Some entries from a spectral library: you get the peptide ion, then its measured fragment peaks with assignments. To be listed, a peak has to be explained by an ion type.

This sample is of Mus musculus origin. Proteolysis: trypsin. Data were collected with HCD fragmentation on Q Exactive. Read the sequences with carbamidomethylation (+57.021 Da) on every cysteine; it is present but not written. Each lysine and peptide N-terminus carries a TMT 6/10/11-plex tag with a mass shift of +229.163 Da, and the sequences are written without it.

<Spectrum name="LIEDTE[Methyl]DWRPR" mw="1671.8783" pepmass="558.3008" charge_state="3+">
<mzs>102.056 112.087 157.108 158.093 159.092 175.119 206.127 214.640 217.119 227.066 230.170 243.134 245.077 245.114 254.161 255.145 259.093 272.172 274.119 299.167 302.114 307.680 315.260 343.188 343.255 360.141 365.193 411.247 428.344 456.339 487.247 544.761 585.382 597.326 614.353 665.824 700.409 712.354 729.379 783.449 801.456 855.411 856.411 944.514 956.463 1059.543</mzs>
<intensities>32 85 30 40 159 244 16 32 62 26 370 13 16 29 49 92 17 341 16 61 16 999 138 80 319 27 20 55 41 181 109 20 165 147 76 15 331 66 18 33 49 13 13 18 17 78</intensities>
<annotation>"Imm-E" "Imm-R-NH3" "y1-H2O" "y1-NH3" "Imm-W" "y1" "y3-NH3²⁺" "y3²⁺" "int(TE[Methyl]-CO)" "int(ED-H2O)" "intact tag" "int(IE)" "int(ED)" "int(TE[Methyl])" "y2-H2O" "y2-NH3" "int(E[Methyl]D)" "y2" "int(DW-CO)" "y4-NH3²⁺" "int(DW)" "y4²⁺" "a1" "int(WR)" "b1" "int(DTE[Methyl])" "y5²⁺" "y3-NH3" "a2" "b2" "y7²⁺" "y8²⁺" "b3" "y4-NH3" "y4" "y10²⁺" "b4" "y5-NH3" "y5" "b5-H2O" "b5" "y6-NH3" "y6-NH3 iso1" "b6" "y7-NH3" "b7"</annotation>
</Spectrum>
Confidence: strong

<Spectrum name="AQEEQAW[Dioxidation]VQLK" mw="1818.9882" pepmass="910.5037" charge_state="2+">
<mzs>101.072 230.170 240.098 258.108 273.212 301.207 359.249 376.276 401.271 429.266 489.360 530.314 558.308 599.409 600.392 617.418 659.357 687.351 716.486 787.416 815.410 858.451 886.447 901.497 917.529 934.558 1005.594 1076.525 1104.517 1133.647 1175.589 1203.587 1262.690 1331.646 1391.740 1444.719 1445.721 1502.762 1519.799</mzs>
<intensities>12 999 22 20 198 270 22 492 74 251 277 133 223 11 70 155 89 216 85 54 175 21 127 11 120 55 81 56 145 38 23 68 35 71 19 21 24 11 11</intensities>
<annotation>"Imm-Q" "intact tag" "int(QE-H2O)" "int(QE)" "a1" "b1" "y1-NH3" "y1" "a2" "b2" "y2" "a3" "b3" "y3-H2O" "y3-NH3" "y3" "a4" "b4" "y4" "a5" "b5" "a6" "b6" "precursor-H2O²⁺" "y5-NH3" "y5" "y6" "a7" "b7" "y7" "a8" "b8" "y8" "b9" "y9" "b10" "b10 iso1" "y10-NH3" "y10"</annotation>
</Spectrum>
Confidence: strong